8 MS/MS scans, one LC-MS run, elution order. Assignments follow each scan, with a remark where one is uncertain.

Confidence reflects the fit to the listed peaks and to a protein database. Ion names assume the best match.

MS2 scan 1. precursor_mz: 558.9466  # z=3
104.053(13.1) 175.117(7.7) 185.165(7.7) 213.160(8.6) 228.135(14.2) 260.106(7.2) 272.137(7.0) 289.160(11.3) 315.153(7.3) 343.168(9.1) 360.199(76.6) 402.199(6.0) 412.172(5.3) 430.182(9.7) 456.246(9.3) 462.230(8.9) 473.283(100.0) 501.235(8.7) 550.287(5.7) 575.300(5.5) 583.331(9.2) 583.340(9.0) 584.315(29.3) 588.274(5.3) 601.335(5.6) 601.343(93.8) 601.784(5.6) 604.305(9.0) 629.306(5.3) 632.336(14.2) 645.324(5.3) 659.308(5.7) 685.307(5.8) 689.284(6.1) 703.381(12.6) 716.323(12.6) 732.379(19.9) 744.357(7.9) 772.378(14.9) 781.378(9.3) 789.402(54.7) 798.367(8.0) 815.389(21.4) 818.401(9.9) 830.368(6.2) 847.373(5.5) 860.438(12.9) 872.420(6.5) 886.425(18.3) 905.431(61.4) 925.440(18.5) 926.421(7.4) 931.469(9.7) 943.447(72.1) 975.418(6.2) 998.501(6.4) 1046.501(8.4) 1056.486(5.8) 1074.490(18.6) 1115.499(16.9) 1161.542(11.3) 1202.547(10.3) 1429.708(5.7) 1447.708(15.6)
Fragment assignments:
| m/z | ion |
|---|---|
| 104.05 | Imm-M |
| 175.12 | y1 |
| 228.14 | b2 |
| 260.11 | internal MQ |
| 272.14 | y2-NH3 |
| 289.16 | y2 |
| 343.17 | y3-NH3 |
| 360.20 | y3 |
| 402.20 | internal SAKD |
| 473.28 | y4 |
| 584.32 | y5-NH3 |
| 601.34 | y5 |
| 601.78 | b12++ |
| 645.32 | y12++ |
| 732.38 | y6 |
| 744.36 | b7 |
| 772.38 | y7-NH3 |
| 781.38 | y15++ |
| 789.40 | y7 |
| 798.37 | b8-NH3 |
| 815.39 | b8 |
| 860.44 | y8 |
| 886.43 | b9 |
| 925.44 | b10-H2O |
| 926.42 | b10-NH3 |
| 931.47 | y9 |
| 943.45 | b10 |
| 1046.50 | y10 |
| 1056.49 | b11-H2O |
| 1074.49 | b11 |
| 1161.54 | y11 |
| 1202.55 | b12 |
| 1429.71 | y14-H2O |
| 1447.71 | y14 |
Candidate: INSAKDDAAGMQIANR (prob. 99%)
Mass error: +1.5 ppm
Bond coverage: 14 of 15
Precursor neutral mass: 1673.818 Da
Looks chimeric with: VLSDAGLSEAR/2 at m/z 559.29, with b2 213.16, y4 462.23, y6 632.34, y8 818.40, y9 905.43

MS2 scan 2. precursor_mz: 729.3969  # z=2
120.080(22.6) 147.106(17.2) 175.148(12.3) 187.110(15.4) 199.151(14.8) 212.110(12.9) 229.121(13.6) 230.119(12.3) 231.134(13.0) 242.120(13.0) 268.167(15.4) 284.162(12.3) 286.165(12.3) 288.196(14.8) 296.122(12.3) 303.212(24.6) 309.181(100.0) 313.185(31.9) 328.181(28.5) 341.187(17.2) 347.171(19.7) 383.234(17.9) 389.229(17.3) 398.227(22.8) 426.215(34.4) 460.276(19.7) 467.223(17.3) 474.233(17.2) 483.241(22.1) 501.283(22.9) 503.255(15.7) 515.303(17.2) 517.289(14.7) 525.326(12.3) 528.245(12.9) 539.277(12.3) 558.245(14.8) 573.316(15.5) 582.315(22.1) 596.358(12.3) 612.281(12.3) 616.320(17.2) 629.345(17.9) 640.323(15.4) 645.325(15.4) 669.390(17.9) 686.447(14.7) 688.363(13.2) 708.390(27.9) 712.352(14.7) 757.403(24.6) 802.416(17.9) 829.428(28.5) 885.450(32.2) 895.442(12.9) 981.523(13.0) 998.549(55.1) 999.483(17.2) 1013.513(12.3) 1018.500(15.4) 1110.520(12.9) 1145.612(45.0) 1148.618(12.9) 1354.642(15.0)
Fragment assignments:
| m/z | ion |
|---|---|
| 120.08 | Imm-F |
| 303.21 | y2 |
| 313.19 | b3 |
| 515.30 | y4 |
| 573.32 | y9++ |
| 629.35 | y5 |
| 757.40 | y6 |
| 885.45 | y7 |
| 981.52 | y8-NH3 |
| 998.55 | y8 |
| 1145.61 | y9 |
Candidate: LAQFLQQNPDRK (prob. 99%)
Mass error: +0.4 ppm
Bond coverage: 7 of 11
Precursor neutral mass: 1456.779 Da

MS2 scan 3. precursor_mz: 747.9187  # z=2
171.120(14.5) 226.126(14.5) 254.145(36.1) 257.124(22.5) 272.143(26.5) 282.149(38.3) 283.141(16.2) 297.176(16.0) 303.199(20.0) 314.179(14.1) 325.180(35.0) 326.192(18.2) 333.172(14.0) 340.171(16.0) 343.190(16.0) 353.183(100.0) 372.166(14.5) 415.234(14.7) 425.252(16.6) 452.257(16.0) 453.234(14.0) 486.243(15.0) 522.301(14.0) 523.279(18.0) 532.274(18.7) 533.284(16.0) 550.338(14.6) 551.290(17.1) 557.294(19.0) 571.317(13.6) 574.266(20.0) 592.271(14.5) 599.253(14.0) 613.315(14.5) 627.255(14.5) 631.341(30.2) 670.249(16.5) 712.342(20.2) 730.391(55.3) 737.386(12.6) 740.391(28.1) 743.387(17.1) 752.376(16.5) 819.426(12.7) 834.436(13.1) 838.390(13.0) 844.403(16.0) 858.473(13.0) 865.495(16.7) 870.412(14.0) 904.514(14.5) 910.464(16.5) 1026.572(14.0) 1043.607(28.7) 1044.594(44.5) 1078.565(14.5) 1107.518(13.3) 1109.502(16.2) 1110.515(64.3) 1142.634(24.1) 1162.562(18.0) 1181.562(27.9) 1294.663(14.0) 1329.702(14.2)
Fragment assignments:
| m/z | ion |
|---|---|
| 254.15 | a3 |
| 282.15 | b3 |
| 303.20 | y3 |
| 353.18 | b4 |
| 452.26 | b5 |
| 522.30 | y10++ |
| 523.28 | b6 |
| 532.27 | y5 |
| 631.34 | y6 |
| 1026.57 | y10-NH3 |
| 1142.63 | y11 |
Candidate: [Gln->pyro-Glu]-QAVAVANKVVNDGVK (prob. 98%)
Mass error: +1.8 ppm
Bond coverage: 7 of 14
Precursor neutral mass: 1493.823 Da

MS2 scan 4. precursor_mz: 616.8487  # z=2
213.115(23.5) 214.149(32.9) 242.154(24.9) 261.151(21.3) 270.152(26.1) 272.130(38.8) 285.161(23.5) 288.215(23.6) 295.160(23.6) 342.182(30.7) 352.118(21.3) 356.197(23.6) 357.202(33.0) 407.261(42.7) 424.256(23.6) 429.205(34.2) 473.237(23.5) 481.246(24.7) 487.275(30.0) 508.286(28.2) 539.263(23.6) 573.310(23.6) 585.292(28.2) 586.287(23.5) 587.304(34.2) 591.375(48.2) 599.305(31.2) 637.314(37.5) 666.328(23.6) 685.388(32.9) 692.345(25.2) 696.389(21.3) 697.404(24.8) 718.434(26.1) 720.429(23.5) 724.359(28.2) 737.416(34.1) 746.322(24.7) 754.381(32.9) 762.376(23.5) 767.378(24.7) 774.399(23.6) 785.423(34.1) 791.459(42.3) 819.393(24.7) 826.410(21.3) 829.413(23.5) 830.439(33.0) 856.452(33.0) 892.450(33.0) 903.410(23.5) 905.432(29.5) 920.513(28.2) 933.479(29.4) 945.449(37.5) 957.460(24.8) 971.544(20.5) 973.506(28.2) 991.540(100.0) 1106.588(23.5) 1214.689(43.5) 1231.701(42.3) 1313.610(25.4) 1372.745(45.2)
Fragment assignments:
| m/z | ion |
|---|---|
| 242.15 | b2 |
| 407.26 | y3 |
| 487.28 | y9-H2O++ |
| 720.43 | y6 |
| 791.46 | y7 |
| 920.51 | y8 |
| 973.51 | b9 |
| 991.54 | y9 |
Candidate: QLAEAEALFLK (prob. 98%)
Mass error: +1.3 ppm
Bond coverage: 6 of 10
Precursor neutral mass: 1231.683 Da

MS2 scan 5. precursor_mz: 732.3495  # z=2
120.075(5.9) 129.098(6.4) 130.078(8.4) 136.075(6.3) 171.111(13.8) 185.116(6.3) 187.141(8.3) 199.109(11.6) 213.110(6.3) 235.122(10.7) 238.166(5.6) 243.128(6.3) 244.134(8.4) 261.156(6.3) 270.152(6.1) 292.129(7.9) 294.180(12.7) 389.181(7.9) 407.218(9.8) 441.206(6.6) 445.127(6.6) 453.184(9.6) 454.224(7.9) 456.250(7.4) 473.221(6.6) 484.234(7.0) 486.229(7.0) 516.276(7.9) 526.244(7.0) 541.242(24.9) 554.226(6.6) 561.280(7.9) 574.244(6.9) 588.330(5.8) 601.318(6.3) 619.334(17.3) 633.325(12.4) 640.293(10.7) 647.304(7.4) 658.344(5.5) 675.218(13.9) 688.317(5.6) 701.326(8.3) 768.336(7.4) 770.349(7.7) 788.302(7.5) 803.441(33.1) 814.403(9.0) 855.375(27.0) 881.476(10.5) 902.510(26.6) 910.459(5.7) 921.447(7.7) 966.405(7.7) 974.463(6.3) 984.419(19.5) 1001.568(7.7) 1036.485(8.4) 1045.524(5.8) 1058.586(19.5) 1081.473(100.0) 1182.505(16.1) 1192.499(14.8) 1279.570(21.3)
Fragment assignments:
| m/z | ion |
|---|---|
| 294.18 | y2 |
| 541.24 | y9++ |
| 619.33 | y5 |
| 640.29 | y11++ |
| 768.34 | y6 |
| 855.38 | y7 |
| 966.41 | y8-H2O |
| 984.42 | y8 |
| 1081.47 | y9 |
| 1182.51 | y10 |
| 1279.57 | y11 |
Candidate: IAPTPESC[+45.9877]PDIFK (prob. 90%)
Precursor neutral mass: 1462.684 Da

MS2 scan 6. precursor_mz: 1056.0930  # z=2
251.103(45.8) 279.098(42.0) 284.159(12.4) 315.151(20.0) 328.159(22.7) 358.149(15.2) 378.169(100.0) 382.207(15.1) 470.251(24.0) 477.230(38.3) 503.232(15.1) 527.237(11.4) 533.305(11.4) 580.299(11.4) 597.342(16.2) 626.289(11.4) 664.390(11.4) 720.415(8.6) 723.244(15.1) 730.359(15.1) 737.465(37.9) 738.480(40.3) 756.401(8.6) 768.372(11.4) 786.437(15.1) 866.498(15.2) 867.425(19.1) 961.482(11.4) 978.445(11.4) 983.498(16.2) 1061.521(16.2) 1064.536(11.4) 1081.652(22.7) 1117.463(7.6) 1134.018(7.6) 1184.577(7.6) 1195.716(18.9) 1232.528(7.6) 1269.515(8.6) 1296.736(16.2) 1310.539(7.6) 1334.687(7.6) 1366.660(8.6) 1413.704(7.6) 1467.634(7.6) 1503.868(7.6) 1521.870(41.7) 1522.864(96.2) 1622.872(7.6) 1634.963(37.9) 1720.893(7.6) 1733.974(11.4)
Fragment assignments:
| m/z | ion |
|---|---|
| 251.10 | a2 |
| 279.10 | b2 |
| 378.17 | b3 |
| 477.23 | b4 |
| 737.47 | y7 |
| 866.50 | y8 |
| 1081.65 | y10 |
| 1503.87 | y14-H2O |
| 1521.87 | y14 |
| 1634.96 | y15 |
| 1720.89 | b16-H2O |
Candidate: DYVVLPETISKEPLGPVVR (prob. 90%)
Mass error: +1.9 ppm
Bond coverage: 7 of 18
Precursor neutral mass: 2110.171 Da

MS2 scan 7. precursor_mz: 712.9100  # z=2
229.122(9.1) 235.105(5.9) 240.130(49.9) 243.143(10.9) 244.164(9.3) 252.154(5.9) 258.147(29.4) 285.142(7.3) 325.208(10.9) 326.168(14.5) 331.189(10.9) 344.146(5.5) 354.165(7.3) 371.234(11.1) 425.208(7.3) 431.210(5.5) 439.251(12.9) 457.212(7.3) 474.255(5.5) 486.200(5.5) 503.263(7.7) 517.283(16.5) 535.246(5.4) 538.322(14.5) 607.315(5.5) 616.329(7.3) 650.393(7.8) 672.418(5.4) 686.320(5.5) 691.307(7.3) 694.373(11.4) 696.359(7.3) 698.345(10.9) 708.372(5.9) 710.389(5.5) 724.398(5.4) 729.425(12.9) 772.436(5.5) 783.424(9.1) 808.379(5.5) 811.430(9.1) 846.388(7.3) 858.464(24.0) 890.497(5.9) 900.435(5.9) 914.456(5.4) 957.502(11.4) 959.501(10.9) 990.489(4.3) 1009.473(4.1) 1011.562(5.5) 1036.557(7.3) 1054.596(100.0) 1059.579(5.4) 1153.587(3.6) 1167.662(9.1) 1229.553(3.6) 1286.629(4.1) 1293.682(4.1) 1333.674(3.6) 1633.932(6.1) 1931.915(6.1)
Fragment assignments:
| m/z | ion |
|---|---|
| 240.13 | b3-H2O |
| 244.16 | y2 |
| 258.15 | b3 |
| 326.17 | internal PVE |
| 371.23 | b4 |
| 439.25 | internal LPVE |
| 517.28 | y4 |
| 538.32 | internal PVELV |
| 724.40 | internal PVELVW |
| 729.43 | y6 |
| 858.46 | y7 |
| 1054.60 | y9 |
| 1167.66 | y10 |
Candidate: GTVLPVELVWSPK (prob. 70%) / GTVIPVELVWSPK (prob. 25%)
Precursor neutral mass: 1423.805 Da

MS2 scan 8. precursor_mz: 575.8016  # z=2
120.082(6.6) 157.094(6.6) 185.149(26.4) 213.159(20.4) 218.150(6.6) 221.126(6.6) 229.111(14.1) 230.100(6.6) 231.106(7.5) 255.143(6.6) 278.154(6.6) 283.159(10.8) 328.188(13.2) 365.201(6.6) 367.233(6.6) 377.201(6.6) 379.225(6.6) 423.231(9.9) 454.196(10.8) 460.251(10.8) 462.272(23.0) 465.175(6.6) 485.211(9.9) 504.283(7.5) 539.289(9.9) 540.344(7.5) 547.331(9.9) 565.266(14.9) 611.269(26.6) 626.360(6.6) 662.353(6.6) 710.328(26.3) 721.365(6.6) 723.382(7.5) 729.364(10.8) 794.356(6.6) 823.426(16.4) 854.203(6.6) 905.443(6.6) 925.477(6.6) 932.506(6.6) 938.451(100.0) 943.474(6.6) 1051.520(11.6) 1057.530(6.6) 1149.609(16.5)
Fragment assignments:
| m/z | ion |
|---|---|
| 120.08 | Imm-F |
| 213.16 | b2 |
| 218.15 | y2 |
| 328.19 | b3 |
| 462.27 | y4 |
| 540.34 | b5 |
| 611.27 | y5 |
| 710.33 | y6 |
| 823.43 | y7 |
| 938.45 | y8 |
| 1051.52 | y9 |
Candidate: VIDLVC[+45.9877]PFAK (prob. 90%)
Precursor neutral mass: 1149.589 Da

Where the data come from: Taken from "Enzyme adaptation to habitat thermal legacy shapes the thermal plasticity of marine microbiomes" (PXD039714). Native proteomes of marine sediment microbial communities from sites along a latitudinal temperature gradient were analysed by shotgun proteomics. The study asks whether enzyme thermal adaptation to habitat temperature (mean annual temperature and variability) explains microbiome thermal plasticity. Sample conditions: organism: marine sediment microbial community; material: marine sediment proteome. Cleavage enzyme: trypsin. Note that the instrument was TripleTOF 5600.